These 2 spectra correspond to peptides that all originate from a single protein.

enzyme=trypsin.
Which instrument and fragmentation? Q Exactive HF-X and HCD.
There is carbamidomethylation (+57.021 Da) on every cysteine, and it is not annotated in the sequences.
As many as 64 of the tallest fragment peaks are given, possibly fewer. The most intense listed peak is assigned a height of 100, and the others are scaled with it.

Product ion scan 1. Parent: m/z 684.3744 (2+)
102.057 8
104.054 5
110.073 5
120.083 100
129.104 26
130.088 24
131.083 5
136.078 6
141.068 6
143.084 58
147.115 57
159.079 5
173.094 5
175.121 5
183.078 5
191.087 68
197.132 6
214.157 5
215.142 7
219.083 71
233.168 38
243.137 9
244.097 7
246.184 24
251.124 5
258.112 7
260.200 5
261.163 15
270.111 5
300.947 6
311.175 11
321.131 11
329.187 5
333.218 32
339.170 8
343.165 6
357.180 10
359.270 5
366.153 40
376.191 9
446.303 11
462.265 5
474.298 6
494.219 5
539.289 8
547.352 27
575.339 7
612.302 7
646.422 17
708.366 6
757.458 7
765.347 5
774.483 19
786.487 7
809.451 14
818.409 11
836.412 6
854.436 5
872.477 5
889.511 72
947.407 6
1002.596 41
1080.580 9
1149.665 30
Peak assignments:
147.115,y1
246.184,y2
333.218,y3
446.303,y4
547.352,y5
646.422,y6
774.483,y7
889.511,y8
1002.596,y9
1149.665,y10
575.339,y10++
219.083,b2
366.153,b3
129.104,y1-H2O
130.088,y1-NH3
757.458,y7-NH3
872.477,y8-NH3
191.087,a2
197.132,TI-H2O internal
215.142,TI internal
233.168,FL-CO internal
244.097,DQ internal
261.163,FL internal
311.175,QVT-H2O internal
329.187,QVT internal
343.165,DQV internal
357.180,LDQ internal
376.191,FLD internal
104.054,immonium M
120.083,immonium F
What it could be:
* SMFLDQVTISVK (99%)

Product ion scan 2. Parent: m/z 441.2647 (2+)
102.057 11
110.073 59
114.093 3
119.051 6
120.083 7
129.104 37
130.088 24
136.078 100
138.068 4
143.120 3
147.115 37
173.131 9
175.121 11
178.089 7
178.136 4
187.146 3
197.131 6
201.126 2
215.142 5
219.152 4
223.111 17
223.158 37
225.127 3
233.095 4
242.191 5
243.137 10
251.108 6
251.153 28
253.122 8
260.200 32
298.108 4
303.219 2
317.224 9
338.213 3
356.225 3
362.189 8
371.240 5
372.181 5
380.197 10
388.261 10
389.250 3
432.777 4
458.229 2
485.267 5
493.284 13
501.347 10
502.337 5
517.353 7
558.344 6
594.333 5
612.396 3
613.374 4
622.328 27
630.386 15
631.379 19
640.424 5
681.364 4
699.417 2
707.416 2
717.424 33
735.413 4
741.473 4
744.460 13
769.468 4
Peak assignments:
147.115,y1
260.200,y2
631.379,y5
744.460,y6
251.153,b2
380.197,b3
493.284,b4
622.328,b5
735.413,b6
129.104,y1-H2O
130.088,y1-NH3
242.191,y2-H2O
362.189,b3-H2O
223.158,a2
594.333,a5
707.416,a6
338.213,IEL-H2O internal
356.225,IEL internal
372.181,ELE internal
485.267,IELE internal
102.057,immonium E
110.073,immonium H
What it could be:
* HIELELK (99%)
Apparently also in the isolation window: YSELAGLK, charge 2, m/z 440.75; its peaks: b2 251.108, y3 317.224, y4 388.261, y5 501.347, y6 630.386, y7 717.424

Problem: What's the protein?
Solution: GTPase Obg (obgE, A0A2R7ZZN9, Carnobacterium divergens).

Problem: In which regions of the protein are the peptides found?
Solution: SMFLDQVTISVK (2-13), HIELELK (152-158).

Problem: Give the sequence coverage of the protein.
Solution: Of 437 residues, they cover 19 (4%).